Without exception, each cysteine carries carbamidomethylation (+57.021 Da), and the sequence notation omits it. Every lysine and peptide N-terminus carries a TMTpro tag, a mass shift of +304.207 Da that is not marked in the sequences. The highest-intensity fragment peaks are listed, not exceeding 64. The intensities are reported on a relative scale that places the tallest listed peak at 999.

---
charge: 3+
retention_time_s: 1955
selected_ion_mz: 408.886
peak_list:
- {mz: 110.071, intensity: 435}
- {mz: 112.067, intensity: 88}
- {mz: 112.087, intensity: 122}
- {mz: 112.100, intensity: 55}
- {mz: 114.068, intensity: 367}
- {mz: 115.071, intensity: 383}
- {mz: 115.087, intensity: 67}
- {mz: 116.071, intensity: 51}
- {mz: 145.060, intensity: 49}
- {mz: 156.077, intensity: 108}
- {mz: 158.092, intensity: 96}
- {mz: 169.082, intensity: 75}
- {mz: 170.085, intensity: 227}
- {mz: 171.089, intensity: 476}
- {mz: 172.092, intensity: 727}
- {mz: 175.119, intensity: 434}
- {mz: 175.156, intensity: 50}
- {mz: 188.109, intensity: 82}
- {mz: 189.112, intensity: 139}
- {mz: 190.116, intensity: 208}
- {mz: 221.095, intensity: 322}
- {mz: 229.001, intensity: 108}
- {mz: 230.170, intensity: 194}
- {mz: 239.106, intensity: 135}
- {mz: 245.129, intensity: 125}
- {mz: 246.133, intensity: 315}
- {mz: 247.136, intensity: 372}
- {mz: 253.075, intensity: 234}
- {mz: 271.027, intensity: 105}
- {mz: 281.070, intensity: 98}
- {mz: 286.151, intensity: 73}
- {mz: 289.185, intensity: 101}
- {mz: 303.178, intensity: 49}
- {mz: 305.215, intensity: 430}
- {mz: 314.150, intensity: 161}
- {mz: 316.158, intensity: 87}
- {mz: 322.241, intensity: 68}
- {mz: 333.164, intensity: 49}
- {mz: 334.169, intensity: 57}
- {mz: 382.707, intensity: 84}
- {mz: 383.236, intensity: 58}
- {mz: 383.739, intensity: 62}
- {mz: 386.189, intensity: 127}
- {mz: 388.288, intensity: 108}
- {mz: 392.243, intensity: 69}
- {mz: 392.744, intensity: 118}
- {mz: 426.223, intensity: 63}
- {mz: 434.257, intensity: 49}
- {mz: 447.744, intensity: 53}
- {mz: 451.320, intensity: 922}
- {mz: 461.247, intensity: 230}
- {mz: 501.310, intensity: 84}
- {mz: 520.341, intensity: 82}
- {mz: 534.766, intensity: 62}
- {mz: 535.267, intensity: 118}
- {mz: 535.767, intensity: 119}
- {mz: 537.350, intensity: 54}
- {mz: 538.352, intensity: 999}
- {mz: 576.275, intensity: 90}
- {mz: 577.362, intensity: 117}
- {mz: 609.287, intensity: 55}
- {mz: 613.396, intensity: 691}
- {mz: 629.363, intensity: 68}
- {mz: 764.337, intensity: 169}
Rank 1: RGMDSAQR (confidence 0.90)
Modified residues: only the fixed ones
Calculated mass: 1223.6365 Da
Bonds covered: 6 of 7
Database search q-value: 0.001
From protein: Chondroitin sulfate synthase 1 (CHSY1, Q86X52)
Taxon: Homo sapiens
Identified fragments: R-NH3 immonium = 112.087 | y1-NH3 = 158.092 | y1 = 175.119 | y2-NH3 = 286.151 | y2 = 303.178 | cleaved tag = 305.215 | b4++ = 382.707 | b5++ = 426.223 | y4 = 461.247 | b2-NH3 = 501.310 | y5 = 576.275 | y7 = 764.337

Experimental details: The material is from Homo sapiens. Digest: trypsin. Which instrument and fragmentation? Orbitrap Exploris 480 and HCD.